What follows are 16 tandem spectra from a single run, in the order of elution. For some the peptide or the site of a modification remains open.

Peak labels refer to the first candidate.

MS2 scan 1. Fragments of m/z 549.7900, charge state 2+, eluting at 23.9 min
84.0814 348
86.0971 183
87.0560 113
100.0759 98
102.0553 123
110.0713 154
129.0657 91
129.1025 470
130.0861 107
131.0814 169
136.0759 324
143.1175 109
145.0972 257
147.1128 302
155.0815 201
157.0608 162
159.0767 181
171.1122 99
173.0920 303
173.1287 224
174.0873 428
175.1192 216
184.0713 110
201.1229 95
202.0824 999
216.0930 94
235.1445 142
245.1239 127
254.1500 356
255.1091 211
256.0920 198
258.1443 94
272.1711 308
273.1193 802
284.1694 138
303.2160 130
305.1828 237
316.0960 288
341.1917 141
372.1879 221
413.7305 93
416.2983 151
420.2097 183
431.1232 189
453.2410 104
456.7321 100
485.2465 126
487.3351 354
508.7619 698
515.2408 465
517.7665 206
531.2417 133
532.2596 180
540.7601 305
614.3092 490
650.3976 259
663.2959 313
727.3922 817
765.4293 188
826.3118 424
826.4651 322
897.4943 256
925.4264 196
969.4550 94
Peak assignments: 147.1128 y1 | 284.1694 y2 | 341.1917 y3 | 515.2408 y4 | 614.3092 y5 | 727.3922 y6 | 826.4651 y7 | 413.7305 y7++ | 897.4943 y8 | 202.0824 b2 | 273.1193 b3 | 372.1879 b4 | 129.1025 y1-H2O | 130.0861 y1-NH3 | 184.0713 b2-H2O | 255.1091 b3-H2O | 256.0920 b3-NH3 | 87.0560 a1 | 174.0873 a2 | 245.1239 a3 | 131.0814 int(SA-CO) | 143.1175 int(AV-CO) | 159.0767 int(SA) | 171.1122 int(AV) | 258.1443 int(SAV) | 84.0814 immonium K-NH3 | 86.0971 immonium L/I | 110.0713 immonium H
Peptide call: NSAVLVC[Propionamide]GHK (90%)
Error: +0.3 ppm | Share of listed intensity explained: 51%

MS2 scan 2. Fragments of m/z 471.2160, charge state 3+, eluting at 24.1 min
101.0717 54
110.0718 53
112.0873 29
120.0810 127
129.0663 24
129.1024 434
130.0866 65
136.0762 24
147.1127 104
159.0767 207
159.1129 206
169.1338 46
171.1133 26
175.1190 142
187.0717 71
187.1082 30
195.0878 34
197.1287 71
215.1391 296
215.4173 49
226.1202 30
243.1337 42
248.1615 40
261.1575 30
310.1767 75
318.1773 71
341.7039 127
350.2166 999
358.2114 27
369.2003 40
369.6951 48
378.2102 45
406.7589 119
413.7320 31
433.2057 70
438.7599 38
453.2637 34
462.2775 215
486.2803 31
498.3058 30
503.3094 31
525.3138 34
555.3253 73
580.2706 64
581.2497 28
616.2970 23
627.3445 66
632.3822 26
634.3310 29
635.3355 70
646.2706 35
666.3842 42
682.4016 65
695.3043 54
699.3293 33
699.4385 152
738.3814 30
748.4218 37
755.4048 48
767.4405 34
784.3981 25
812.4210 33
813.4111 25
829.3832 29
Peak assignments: 147.1127 y1 | 261.1575 y2 | 318.1773 y3 | 433.2057 y4 | 580.2706 y5 | 695.3043 y6 | 187.1082 b2 | 616.2970 b6 | 129.1024 y1-H2O | 130.0866 y1-NH3 | 699.3293 b7-H2O | 159.1129 a2 | 120.0810 immonium F
Peptide call: SVKDGETDFN[Deamidated]GNK (98%)
Error: -0.1 ppm | Share of listed intensity explained: 25%

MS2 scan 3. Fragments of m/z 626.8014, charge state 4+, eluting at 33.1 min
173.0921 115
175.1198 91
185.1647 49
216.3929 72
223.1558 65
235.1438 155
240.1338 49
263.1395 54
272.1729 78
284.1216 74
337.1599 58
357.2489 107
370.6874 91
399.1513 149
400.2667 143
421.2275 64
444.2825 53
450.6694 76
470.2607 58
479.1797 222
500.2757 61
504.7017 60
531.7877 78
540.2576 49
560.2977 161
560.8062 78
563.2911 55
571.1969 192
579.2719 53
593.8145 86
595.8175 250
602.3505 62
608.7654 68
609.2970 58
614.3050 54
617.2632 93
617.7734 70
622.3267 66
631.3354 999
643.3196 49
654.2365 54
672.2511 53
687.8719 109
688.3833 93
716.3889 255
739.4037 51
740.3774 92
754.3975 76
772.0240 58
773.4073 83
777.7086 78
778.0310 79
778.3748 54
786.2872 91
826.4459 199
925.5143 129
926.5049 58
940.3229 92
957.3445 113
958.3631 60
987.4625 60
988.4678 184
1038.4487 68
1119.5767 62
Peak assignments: 357.2489 y3 | 444.2825 y4 | 602.3505 y6 | 739.4037 y7 | 826.4459 y8 | 925.5143 y9 | 531.7877 y10++ | 1119.5767 y11 | 560.2977 y11++ | 595.8175 y12++ | 631.3354 y13++ | 421.2275 y13+++ | 687.8719 y14++ | 716.3889 y15++ | 773.4073 y16++ | 777.7086 y24+++ | 173.0921 b2 | 958.3631 b10 | 622.3267 y13-H2O++ | 284.1216 int(PGE) | 337.1599 int(AAGH) | 399.1513 int(PGED) | 571.1969 int(PGEDGD)
Peptide call: TAPGEDGDTNNGIAAGHVSHSASPIK at M+1 (99%)
Share of listed intensity explained: 51%

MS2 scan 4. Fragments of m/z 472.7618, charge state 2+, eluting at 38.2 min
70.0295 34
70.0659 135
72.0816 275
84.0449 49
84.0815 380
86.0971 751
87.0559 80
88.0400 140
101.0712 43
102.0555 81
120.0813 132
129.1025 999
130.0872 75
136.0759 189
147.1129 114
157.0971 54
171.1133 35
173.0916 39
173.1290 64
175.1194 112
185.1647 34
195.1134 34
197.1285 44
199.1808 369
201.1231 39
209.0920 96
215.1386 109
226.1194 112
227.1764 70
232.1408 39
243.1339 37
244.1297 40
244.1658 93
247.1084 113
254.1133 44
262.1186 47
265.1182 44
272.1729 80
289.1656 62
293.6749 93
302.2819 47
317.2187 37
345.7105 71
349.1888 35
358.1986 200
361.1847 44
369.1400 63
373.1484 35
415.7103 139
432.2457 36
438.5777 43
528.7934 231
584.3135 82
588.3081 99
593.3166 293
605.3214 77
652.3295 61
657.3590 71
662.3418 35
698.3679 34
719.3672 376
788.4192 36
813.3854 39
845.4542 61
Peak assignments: 175.1194 y1 | 232.1408 y2 | 361.1847 y3 | 588.3081 y5 | 788.4192 y7 | 845.4542 y8 | 157.0971 b2 | 244.1297 b3 | 226.1194 b3-H2O | 129.1025 a2 | 72.0816 immonium V | 84.0449 immonium E-H2O | 86.0971 immonium L/I | 87.0559 immonium N | 102.0555 immonium E
Peptide call: VGSLNLEGR (80%) or another sequence or form (20%)

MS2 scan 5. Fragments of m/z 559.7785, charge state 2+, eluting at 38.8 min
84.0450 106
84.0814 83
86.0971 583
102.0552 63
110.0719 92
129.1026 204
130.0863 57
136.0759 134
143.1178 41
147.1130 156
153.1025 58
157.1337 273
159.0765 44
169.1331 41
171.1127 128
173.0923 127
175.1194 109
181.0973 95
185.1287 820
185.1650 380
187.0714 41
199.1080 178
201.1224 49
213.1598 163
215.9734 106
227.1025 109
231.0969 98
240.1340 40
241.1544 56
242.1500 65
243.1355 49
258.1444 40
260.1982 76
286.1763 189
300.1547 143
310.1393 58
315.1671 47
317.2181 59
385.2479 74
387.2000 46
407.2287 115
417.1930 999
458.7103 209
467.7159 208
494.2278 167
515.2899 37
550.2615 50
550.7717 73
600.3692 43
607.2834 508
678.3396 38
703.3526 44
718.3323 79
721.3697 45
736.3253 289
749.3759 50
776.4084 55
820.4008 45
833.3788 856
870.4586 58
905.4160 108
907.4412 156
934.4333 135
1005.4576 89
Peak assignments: 231.0969 y2 | 387.2000 y3 | 550.2615 y4 | 607.2834 y5 | 736.3253 y6 | 833.3788 y7 | 417.1930 y7++ | 934.4333 y8 | 467.7159 y8++ | 1005.4576 y9 | 185.1287 b2 | 286.1763 b3 | 458.7103 y8-H2O++ | 494.2278 y9-H2O++ | 157.1337 a2 | 550.7717 precursor-H2O++ | 159.0765 int(EG-CO) | 171.1127 int(TP-CO) | 173.0923 int(AT) | 181.0973 int(TP-H2O) | 187.0714 int(EG) | 199.1080 int(TP) | 227.1025 int(PE) | 84.0450 immonium E-H2O | 86.0971 immonium L/I | 102.0552 immonium E | 136.0759 immonium Y
Peptide call: IATPEGYRPD (99%)
Error: +1.8 ppm | Share of listed intensity explained: 68%

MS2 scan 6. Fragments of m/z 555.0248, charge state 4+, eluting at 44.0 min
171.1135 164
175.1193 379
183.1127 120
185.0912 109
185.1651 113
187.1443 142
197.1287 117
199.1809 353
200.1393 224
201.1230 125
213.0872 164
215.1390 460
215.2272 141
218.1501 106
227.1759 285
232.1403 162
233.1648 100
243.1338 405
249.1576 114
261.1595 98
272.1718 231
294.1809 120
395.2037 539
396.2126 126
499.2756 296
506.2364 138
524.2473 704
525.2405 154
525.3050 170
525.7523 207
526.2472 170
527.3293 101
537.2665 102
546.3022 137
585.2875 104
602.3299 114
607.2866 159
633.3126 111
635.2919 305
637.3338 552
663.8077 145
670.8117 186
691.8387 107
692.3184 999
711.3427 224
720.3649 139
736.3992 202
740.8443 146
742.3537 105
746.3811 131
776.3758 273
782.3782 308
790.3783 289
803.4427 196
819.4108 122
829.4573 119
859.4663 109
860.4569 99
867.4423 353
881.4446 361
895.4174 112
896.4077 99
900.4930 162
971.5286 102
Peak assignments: 175.1193 y1 | 232.1403 y2 | 395.2037 y3 | 524.2473 y4 | 637.3338 y5 | 736.3992 y6 | 525.7523 b9++ | 663.8077 b11++ | 692.3184 b12++ | 740.8443 b13++ | 790.3783 b14++ | 506.2364 y4-H2O | 896.4077 b8-NH3
Peptide call: KQAQQEAEHFEGPVLEYGR at M+1 (98%)
Share of listed intensity explained: 34%

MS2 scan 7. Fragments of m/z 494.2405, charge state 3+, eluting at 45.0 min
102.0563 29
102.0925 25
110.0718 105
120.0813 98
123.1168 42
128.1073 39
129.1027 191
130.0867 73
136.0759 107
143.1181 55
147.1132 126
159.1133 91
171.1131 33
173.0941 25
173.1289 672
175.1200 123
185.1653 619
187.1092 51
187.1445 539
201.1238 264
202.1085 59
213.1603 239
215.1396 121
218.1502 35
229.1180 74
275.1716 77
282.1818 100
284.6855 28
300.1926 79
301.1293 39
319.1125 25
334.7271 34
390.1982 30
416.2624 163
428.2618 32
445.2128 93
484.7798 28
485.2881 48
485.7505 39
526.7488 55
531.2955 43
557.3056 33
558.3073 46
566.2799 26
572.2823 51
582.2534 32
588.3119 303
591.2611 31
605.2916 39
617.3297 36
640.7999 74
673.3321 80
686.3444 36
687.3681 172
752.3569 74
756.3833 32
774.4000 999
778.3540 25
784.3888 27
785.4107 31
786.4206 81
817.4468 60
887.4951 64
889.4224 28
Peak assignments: 147.1132 y1 | 218.1502 y2 | 275.1716 y3 | 390.1982 y4 | 605.2916 y6 | 752.3569 y7 | 889.4224 y8 | 445.2128 y8++ | 526.7488 y9++ | 591.2611 y10++ | 640.7999 y11++ | 201.1238 b2 | 300.1926 b3 | 129.1027 y1-H2O | 130.0867 y1-NH3 | 282.1818 b3-H2O | 173.1289 a2 | 102.0563 immonium E | 110.0718 immonium H | 120.0813 immonium F | 136.0759 immonium Y
Peptide call: SIVEYHFNTN[Deamidated]GAK (98%)
Error: +0.2 ppm | Share of listed intensity explained: 33%

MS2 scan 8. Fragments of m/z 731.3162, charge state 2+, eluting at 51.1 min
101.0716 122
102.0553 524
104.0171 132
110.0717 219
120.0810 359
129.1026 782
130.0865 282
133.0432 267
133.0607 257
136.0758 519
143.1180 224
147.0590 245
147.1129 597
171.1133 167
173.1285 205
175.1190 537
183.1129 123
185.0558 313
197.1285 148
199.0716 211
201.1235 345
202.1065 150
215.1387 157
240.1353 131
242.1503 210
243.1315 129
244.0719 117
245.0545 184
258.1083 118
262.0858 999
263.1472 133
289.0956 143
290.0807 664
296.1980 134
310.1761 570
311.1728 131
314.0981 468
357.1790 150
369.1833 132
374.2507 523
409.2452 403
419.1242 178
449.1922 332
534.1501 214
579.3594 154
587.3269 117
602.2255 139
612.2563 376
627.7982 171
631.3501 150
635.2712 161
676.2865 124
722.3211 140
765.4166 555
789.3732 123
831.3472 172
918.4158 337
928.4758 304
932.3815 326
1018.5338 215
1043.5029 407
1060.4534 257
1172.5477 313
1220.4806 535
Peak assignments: none
Peptide call: not identified

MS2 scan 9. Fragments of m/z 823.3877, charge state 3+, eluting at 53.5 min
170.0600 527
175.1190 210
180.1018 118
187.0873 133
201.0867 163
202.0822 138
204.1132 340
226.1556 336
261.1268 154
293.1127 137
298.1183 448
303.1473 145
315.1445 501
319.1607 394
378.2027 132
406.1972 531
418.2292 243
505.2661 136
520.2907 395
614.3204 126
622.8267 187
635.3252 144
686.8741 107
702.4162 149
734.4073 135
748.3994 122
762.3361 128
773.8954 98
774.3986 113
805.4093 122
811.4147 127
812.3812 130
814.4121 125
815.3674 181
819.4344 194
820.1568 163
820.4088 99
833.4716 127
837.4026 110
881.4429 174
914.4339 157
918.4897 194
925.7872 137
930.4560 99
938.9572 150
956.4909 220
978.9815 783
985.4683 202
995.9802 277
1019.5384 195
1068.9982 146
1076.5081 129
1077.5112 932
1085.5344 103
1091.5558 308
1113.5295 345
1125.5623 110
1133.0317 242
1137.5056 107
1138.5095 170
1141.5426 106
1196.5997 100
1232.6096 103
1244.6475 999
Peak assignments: 175.1190 y1 | 702.4162 y6 | 918.4897 y8 | 1019.5384 y9 | 1244.6475 y11 | 622.8267 y11++ | 686.8741 y12++ | 773.8954 y13++ | 881.4429 y15++ | 938.9572 y16++ | 995.9802 y17++ | 1077.5112 y18++ | 1141.5426 y19++ | 315.1445 b2 | 614.3204 y11-NH3++ | 1068.9982 y18-NH3++ | 1133.0317 y19-NH3++ | 298.1183 b2-NH3 | 1138.5095 b19-H2O++ | 774.3986 y13++ isotope
Peptide call: WQYNDNTC[Propionamide]KPQTSETAELLR (90%)
Error: -1.0 ppm | Share of listed intensity explained: 38%

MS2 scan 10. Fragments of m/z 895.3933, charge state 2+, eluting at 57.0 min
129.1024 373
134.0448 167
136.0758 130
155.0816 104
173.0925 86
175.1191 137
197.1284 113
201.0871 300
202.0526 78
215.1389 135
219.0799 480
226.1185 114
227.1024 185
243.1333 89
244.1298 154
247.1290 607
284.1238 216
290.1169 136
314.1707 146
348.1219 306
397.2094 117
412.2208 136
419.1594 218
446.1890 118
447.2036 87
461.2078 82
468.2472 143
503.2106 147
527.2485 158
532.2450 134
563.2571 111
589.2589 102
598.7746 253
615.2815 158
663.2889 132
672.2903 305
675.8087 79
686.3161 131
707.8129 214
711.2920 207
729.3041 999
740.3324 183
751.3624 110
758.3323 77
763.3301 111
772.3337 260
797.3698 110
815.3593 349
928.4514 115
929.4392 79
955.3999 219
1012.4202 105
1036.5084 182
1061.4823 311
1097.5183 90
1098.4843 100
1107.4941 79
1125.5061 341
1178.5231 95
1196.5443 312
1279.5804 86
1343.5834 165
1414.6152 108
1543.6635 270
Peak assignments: 134.0448 y1 | 247.1290 y2 | 1061.4823 y10 | 446.1890 b4 | 503.2106 b5 | 729.3041 b7 | 955.3999 b9 | 1012.4202 b10 | 1125.5061 b11 | 563.2571 b11++ | 1196.5443 b12 | 598.7746 b12++ | 1343.5834 b13 | 672.2903 b13++ | 1414.6152 b14 | 707.8129 b14++ | 1543.6635 b15 | 772.3337 b15++ | 711.2920 b7-H2O | 1107.4941 b11-H2O | 1178.5231 b12-H2O | 1279.5804 b13-CH4SO | 663.2889 b13-H2O++ | 763.3301 b15-H2O++ | 1097.5183 a11 | 155.0816 int(GP) | 173.0925 int(AE-CO) | 201.0871 int(AE) | 215.1389 int(EI-CO) | 219.0799 int(AM[Oxidation]) | 227.1024 int(PE) | 243.1333 int(EI) | 244.1298 int(DK) | 284.1238 int(GPE) | 290.1169 int(AM[Oxidation]A) | 314.1707 int(AEI) | 348.1219 int(M[Oxidation]AE) | 397.2094 int(PEGL) | 412.2208 int(KGPE) | 419.1594 int(AM[Oxidation]AE) | 461.2078 int(M[Oxidation]AEI) | 468.2472 int(PEGLA) | 615.2815 int(PEGLAM[Oxidation])
Peptide call: SDDKGPEPEGLAM[Oxidation]AEID (99%)
Error: -0.2 ppm | Share of listed intensity explained: 75%

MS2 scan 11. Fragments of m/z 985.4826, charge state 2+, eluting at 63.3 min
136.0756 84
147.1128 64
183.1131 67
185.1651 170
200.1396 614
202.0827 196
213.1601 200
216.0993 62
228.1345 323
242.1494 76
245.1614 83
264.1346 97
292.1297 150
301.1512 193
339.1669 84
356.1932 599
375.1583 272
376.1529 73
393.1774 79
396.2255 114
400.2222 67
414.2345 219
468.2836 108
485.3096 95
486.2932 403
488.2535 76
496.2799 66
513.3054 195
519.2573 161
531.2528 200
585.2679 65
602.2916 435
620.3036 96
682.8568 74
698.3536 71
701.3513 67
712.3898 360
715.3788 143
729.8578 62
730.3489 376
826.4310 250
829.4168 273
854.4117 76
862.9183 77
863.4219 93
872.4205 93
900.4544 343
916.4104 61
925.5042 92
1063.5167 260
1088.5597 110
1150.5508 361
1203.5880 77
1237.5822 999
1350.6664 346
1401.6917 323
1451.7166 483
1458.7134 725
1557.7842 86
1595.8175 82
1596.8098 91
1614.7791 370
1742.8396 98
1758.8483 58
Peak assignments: 531.2528 y5 | 602.2916 y6 | 730.3489 y7 | 829.4168 y8 | 900.4544 y9 | 1063.5167 y10 | 1150.5508 y11 | 1237.5822 y12 | 1350.6664 y13 | 1451.7166 y14 | 1614.7791 y15 | 1742.8396 y16 | 228.1345 b2 | 356.1932 b3 | 519.2573 b4 | 620.3036 b5 | 1595.8175 b14 | 585.2679 y6-NH3 | 862.9183 y16-H2O++ | 339.1669 b3-NH3 | 715.3788 b6-H2O | 200.1396 a2 | 242.1494 int(IQ) | 264.1346 int(QY-CO) | 292.1297 int(QY) | 393.1774 int(QYT) | 136.0756 immonium Y | 863.4219 y16-H2O++ isotope | 1596.8098 b14 isotope
Peptide call: NIQYTISSYAVQARPSGD (99%)
Error: -1.8 ppm | Share of listed intensity explained: 58%

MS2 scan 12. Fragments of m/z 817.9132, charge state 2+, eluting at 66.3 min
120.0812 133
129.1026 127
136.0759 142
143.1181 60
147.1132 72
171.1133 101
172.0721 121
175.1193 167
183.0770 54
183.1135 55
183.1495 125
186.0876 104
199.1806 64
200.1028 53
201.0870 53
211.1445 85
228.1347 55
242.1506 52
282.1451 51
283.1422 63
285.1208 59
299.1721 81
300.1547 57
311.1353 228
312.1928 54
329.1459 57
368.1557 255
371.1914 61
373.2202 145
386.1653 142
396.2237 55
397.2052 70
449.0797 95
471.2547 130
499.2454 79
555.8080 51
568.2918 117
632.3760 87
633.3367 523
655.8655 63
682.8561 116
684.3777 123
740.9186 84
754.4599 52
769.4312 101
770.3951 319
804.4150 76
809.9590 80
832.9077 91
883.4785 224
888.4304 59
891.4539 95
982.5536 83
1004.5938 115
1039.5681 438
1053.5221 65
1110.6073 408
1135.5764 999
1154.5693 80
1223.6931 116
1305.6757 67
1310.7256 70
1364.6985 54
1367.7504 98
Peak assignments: 175.1193 y1 | 632.3760 y6 | 804.4150 y8 | 891.4539 y9 | 1135.5764 y11 | 568.2918 y11++ | 1305.6757 y13 | 201.0870 b2 | 329.1459 b3 | 386.1653 b4 | 183.0770 b2-H2O | 311.1353 b3-H2O | 368.1557 b4-H2O | 299.1721 int(QGL) | 396.2237 int(QGLP) | 120.0812 immonium F
Peptide call: EAQGLPFSGDVSAVTR at M+1 (99%)
Share of listed intensity explained: 33%

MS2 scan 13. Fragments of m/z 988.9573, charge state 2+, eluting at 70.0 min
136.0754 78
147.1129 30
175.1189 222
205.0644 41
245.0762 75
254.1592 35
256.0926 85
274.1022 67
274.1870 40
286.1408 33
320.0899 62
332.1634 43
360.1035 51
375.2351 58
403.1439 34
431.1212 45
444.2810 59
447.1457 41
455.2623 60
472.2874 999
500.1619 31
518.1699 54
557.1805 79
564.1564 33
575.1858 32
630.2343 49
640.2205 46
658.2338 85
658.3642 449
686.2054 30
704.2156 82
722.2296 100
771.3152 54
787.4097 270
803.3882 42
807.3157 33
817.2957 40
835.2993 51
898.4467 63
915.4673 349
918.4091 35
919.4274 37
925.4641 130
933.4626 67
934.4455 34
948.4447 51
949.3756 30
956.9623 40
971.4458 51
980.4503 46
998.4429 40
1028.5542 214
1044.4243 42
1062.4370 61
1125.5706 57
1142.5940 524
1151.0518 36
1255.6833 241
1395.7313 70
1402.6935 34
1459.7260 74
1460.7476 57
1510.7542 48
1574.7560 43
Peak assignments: 175.1189 y1 | 274.1870 y2 | 375.2351 y3 | 472.2874 y4 | 658.3642 y5 | 787.4097 y6 | 915.4673 y7 | 1028.5542 y8 | 1142.5940 y9 | 1255.6833 y10 | 1402.6935 y11 | 1459.7260 y12 | 1574.7560 y13 | 274.1022 b3 | 403.1439 b4 | 518.1699 b5 | 575.1858 b6 | 722.2296 b7 | 835.2993 b8 | 1062.4370 b10 | 455.2623 y4-NH3 | 898.4467 y7-NH3 | 1125.5706 y9-NH3 | 1395.7313 y12-CH4SO | 1510.7542 y13-CH4SO | 256.0926 b3-H2O | 500.1619 b5-H2O | 557.1805 b6-H2O | 658.2338 b7-CH4SO | 704.2156 b7-H2O | 771.3152 b8-CH4SO | 817.2957 b8-H2O | 998.4429 b10-CH4SO | 1044.4243 b10-H2O | 807.3157 a8 | 980.4503 precursor-NH3++ | 205.0644 int(GM[Oxidation]) | 245.0762 int(DE) | 320.0899 int(DGM[Oxidation]) | 360.1035 int(DED)
Peptide call: ASDEDGM[Oxidation]INLQEWPTVR (99%)
Error: +2.8 ppm | Share of listed intensity explained: 82%

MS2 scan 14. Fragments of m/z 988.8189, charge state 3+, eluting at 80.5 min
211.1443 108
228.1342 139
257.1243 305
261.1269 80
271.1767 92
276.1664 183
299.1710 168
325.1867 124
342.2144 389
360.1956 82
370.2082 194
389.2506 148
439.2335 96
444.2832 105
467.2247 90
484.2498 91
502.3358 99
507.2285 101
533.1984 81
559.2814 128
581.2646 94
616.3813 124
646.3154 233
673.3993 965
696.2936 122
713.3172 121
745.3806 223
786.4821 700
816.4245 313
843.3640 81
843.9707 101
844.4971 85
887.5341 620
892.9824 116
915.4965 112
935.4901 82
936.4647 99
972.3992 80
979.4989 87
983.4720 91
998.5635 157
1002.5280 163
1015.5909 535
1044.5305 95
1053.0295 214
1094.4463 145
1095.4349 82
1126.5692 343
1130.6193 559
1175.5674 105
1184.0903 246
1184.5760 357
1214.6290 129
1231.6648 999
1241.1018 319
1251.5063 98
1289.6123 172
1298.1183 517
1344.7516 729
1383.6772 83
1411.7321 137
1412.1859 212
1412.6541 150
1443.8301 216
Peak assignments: 276.1664 y2 | 389.2506 y3 | 502.3358 y4 | 616.3813 y5 | 673.3993 y6 | 786.4821 y7 | 887.5341 y8 | 1015.5909 y9 | 1130.6193 y10 | 1231.6648 y11 | 1344.7516 y12 | 1443.8301 y13 | 843.9707 y15++ | 1053.0295 y18++ | 1126.5692 y19++ | 1184.0903 y20++ | 1241.1018 y21++ | 1298.1183 y22++ | 257.1243 b4 | 370.2082 b5 | 484.2498 b6 | 713.3172 b8 | 998.5635 y9-NH3 | 1214.6290 y11-NH3 | 979.4989 y17-H2O++ | 1044.5305 y18-NH3++ | 1175.5674 y20-NH3++ | 1289.6123 y22-NH3++ | 467.2247 b6-NH3 | 581.2646 b7-NH3 | 696.2936 b8-NH3 | 843.3640 b9-NH3 | 972.3992 b10-NH3 | 342.2144 a5 | 228.1342 int(LN) | 299.1710 int(AGGL)
Peptide call: AAGGLNNDFEC[Carbamidomethyl]D[Methyl]DKVLTDQTIGNLLTR (45%) or AAGGLNNDFE[Methyl]C[Carbamidomethyl]DDKVLTDQTIGNLLTR (25%) or AAGGLNNDFEC[Carbamidomethyl]DDK[Methyl]VLTDQTIGNLLTR (10%) or AAGGLNNDFEC[Carbamidomethyl]DD[Methyl]KVLTDQTIGNLLTR (5%)

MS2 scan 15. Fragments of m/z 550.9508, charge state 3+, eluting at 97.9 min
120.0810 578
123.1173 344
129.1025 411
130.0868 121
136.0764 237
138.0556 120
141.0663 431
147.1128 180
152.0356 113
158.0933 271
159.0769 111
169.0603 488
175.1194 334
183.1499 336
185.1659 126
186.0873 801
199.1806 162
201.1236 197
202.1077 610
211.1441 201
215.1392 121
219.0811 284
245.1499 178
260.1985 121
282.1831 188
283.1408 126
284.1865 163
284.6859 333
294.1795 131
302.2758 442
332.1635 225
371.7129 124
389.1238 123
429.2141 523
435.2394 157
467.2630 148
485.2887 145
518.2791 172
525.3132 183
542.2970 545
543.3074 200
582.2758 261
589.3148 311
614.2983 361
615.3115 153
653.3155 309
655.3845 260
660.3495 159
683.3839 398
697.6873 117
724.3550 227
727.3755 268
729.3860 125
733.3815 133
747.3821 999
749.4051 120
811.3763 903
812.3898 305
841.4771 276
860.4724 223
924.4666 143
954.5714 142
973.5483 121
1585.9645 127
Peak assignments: 175.1194 y1 | 582.2758 y4 | 653.3155 y5 | 724.3550 y6 | 811.3763 y7 | 924.4666 y8 | 733.3815 y13++ | 186.0873 b2 | 283.1408 b3 | 467.2630 b5 | 614.2983 b6 | 727.3755 b7 | 169.0603 b2-NH3 | 158.0933 a2 | 282.1831 int(PLA) | 332.1635 int(LAM[Oxidation]) | 655.3845 int(PLAM[Oxidation]IL)
Peptide call: ANPLAM[Oxidation]ILSAAM[Dioxidation]MLR (45%) or ANPLAM[Oxidation]ILSAAMM[Dioxidation]LR (40%)

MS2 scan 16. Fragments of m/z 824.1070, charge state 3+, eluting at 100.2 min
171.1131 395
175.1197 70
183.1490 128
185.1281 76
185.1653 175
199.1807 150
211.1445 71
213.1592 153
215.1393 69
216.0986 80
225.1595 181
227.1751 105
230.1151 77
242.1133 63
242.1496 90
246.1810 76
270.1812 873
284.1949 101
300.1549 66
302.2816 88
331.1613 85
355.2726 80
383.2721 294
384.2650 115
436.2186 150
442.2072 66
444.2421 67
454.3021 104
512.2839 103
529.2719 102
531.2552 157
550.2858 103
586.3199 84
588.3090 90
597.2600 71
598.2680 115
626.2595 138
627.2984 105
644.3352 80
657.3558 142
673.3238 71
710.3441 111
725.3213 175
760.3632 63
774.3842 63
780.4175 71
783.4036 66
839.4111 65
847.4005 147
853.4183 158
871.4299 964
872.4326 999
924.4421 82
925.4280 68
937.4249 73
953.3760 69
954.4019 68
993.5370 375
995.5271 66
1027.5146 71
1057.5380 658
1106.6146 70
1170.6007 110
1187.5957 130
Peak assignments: none
Peptide call: not identified

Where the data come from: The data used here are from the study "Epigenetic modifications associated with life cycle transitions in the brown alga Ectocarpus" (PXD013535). Sample organism: Ectocarpus siliculosus. Sample details: strain: Ec32; material: histones from isolated nuclei; extract: acid-extracted histones, SDS-PAGE gel band, protease digest. Proteins were cut into peptides with trypsin. Acquisition details: instrument Q Exactive HF-X, fragmentation HCD.